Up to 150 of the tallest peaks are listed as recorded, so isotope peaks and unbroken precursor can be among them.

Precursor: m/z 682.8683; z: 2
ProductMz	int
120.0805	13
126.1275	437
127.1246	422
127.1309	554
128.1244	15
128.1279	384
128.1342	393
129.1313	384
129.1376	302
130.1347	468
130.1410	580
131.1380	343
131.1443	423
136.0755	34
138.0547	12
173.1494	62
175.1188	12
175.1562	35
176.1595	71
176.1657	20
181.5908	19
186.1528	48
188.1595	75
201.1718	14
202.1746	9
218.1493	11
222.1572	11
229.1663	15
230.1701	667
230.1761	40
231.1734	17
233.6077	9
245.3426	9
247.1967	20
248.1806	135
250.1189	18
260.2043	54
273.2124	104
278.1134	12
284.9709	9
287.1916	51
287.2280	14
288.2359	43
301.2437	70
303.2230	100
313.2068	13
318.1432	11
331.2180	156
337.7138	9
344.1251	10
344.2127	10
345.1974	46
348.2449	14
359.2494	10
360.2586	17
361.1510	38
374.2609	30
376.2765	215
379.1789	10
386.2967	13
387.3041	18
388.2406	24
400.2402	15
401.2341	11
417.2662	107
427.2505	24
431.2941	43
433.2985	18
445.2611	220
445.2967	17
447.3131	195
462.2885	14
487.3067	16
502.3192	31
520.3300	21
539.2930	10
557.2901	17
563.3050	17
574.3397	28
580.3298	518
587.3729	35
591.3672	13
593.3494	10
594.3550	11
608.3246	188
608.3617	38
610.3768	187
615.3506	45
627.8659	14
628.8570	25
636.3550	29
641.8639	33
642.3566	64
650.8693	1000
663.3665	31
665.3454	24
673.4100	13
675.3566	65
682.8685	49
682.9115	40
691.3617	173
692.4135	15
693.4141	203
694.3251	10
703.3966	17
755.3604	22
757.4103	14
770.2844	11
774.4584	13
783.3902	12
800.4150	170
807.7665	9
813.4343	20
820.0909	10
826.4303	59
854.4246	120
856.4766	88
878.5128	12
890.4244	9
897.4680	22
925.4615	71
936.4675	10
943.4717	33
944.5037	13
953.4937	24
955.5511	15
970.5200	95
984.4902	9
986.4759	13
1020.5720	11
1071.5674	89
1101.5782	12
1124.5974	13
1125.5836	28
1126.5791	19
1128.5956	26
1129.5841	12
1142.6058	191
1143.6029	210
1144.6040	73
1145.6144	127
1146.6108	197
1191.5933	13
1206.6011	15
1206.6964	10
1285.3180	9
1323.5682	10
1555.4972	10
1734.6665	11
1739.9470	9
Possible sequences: {"[+229.1629]-TNYM[+15.9949]YAK[+229.1629]": "secure"}
Elemental formula: C56[13C]8H99N11[15N]2O17S
Calculated monoisotopic mass: 1363.7212 Da
Intensity explained: 72%
Bonds covered: 6 of 6
Protein's organism: Rattus norvegicus
Order not fixed by the main ion series: none
Fragment matches: 126.13 is tag reporter, 127.12 is tag reporter, 127.13 is tag reporter, 128.12 is tag reporter, 128.13 is tag reporter, 128.13 is tag reporter, 129.13 is tag reporter, 129.14 is tag reporter, 130.13 is tag reporter, 130.14 is tag reporter, 131.14 is tag reporter, 131.14 is tag reporter, 136.08 is immonium Y, 230.17 is whole tag, 231.17 is whole tag isotope, 303.22 is a1, 331.22 is b1, 359.25 is y1-NH3, 376.28 is y1, 417.27 is a2, 427.25 is b2-H2O, 445.26 is b2, 447.31 is y2, 580.33 is a3, 593.35 is y3-NH3, 608.32 is b3, 610.38 is y3, 650.87 is parent-CH4SO 2+, 682.87 is parent 2+, 691.36 is b4-CH4SO, 693.41 is y4-CH4SO, 755.36 is b4, 757.41 is y4, 854.42 is b5-CH4SO, 856.48 is y5-CH4SO, 925.46 is b6-CH4SO, 970.52 is y6-CH4SO

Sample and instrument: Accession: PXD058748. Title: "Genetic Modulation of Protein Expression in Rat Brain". The sample was prepared from Rattus norvegicus. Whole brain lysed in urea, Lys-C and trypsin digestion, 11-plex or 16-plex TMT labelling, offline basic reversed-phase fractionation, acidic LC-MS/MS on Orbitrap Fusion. The sample: material: whole brain. Proteins were subjected to digestion with trypsin. These are HCD spectra acquired on Orbitrap Fusion.